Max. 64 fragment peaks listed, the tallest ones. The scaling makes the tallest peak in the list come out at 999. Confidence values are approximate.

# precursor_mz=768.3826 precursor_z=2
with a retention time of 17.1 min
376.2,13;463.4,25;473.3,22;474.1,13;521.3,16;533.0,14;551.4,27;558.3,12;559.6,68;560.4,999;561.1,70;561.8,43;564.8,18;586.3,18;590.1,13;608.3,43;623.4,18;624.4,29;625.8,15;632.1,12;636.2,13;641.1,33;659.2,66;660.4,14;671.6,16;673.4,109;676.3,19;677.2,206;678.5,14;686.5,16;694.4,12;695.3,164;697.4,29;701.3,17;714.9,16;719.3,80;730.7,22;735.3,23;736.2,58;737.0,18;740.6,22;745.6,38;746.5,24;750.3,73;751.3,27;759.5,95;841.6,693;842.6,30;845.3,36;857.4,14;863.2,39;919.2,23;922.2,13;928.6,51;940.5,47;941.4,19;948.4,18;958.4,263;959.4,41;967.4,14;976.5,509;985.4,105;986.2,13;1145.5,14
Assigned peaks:
463.4  y2
560.4  y3
673.4  y4
841.6  y6
928.6  y7
608.3  b6
695.3  b7
863.2  b9
976.5  b10
677.2  b7-18
845.3  b9-18
958.4  b10-18
759.5  prec-18^2
842.6  y6 isotope
Leading candidate: SSDTC[+57.0215]GSPALPSK[+229.1629]
Assignment confidence: very strong, 99%
Formula: C60[13C]4H107N16[15N]O24S
Calculated monoisotopic mass: 1534.7500 Da
Precursor error: +0.4 ppm
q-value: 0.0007
Stretches of unproven order: S1-G6, P8-A9, S12-K13

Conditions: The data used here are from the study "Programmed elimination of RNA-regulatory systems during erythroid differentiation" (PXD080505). Organisms in this study: Homo sapiens and Mus musculus. Recorded for this sample: material: sorted blood reticulocytes; method: TMT multiplexed, SPS-MS3 with FAIMS; fraction: BPRP fraction 08. For digestion, trypsin was used. Method used for fragmentation: CID. MS2 resolution: low (0.5 m/z tolerance).